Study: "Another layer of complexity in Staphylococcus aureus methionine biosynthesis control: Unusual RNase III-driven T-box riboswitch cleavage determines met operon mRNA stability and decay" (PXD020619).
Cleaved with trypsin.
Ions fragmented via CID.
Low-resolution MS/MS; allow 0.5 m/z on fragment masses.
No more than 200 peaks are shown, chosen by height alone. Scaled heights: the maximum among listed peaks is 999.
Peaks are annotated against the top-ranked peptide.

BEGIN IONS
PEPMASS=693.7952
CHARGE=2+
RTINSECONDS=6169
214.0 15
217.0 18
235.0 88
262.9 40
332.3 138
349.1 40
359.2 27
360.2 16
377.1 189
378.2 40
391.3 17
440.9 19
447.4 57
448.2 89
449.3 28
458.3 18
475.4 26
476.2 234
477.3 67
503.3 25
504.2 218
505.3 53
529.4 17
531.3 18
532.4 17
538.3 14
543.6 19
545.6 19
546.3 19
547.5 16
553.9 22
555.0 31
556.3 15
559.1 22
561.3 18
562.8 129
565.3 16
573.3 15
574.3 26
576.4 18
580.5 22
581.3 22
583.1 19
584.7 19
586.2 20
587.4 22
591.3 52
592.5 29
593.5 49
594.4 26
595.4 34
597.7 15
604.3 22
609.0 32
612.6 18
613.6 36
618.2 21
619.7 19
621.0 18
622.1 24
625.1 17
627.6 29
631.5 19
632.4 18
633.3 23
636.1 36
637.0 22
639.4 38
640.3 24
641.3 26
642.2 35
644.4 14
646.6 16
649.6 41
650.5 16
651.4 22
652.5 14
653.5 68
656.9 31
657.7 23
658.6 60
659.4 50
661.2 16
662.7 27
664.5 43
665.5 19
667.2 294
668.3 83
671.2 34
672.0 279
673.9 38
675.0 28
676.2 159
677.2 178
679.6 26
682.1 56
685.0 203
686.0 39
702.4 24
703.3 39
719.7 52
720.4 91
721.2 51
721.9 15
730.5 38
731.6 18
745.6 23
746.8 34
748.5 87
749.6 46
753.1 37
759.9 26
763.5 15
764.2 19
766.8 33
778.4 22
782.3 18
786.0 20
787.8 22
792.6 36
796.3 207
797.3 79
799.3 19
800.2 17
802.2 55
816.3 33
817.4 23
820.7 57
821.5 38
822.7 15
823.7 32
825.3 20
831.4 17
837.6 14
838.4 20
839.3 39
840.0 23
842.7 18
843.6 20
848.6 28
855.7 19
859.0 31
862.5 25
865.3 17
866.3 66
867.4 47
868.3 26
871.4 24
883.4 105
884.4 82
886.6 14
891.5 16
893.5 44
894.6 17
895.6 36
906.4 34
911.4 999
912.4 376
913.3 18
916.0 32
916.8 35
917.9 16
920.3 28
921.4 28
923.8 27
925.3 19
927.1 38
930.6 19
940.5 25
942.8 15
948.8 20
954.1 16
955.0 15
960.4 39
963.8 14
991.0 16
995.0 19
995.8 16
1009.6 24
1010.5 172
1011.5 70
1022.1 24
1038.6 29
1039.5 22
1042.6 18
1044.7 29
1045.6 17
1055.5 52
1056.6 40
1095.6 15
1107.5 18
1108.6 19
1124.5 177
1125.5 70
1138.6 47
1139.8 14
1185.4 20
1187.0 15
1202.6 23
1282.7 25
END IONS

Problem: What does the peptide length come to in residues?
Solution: Its length is 11 residues.

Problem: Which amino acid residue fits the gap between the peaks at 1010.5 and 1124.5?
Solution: That is a gap of 114.0, so it matches asparagine (N) (residue mass 114.0).

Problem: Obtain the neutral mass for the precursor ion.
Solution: 1385.576 Da, from (m/z − 1.00728) × 2.

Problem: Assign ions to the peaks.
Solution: 332.3 y2, 504.2 y4, 667.2 y5, 796.3 y6, 911.4 y7, 1010.5 y8, 1124.5 y9, 562.8 y9++, 377.1 b3, 476.2 b4, 591.3 b5, 720.4 b6, 883.4 b7, 940.5 b8, 1055.5 b9, 1202.6 b10, 359.2 b3-H2O, 574.3 b5-NH3, 703.3 b6-NH3, 866.3 b7-NH3, 235.0 a2, 349.1 a3, 448.2 a4, 685.0 prec-H2O++, 378.2 b3 M+1, 477.3 b4 M+1, 505.3 y4 M+1, 668.3 y5 M+1, 797.3 y6 M+1, 867.4 b7-NH3 M+1, 912.4 y7 M+1, 1011.5 y8 M+1, 1056.6 b9 M+1, 1125.5 y9 M+1

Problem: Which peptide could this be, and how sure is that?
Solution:
- DFNVDEYGDFR[+10.0083] [99%]

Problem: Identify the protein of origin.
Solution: Proline--tRNA ligase (proS, A6QGG3), residues 374 to 384.

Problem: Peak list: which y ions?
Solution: y2, y4, y5, y6, y7, y8 and y9.

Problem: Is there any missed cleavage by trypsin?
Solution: No.

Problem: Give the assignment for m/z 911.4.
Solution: m/z 911.4: y7, the last 7 residues (DEYGDFR), charge 1+.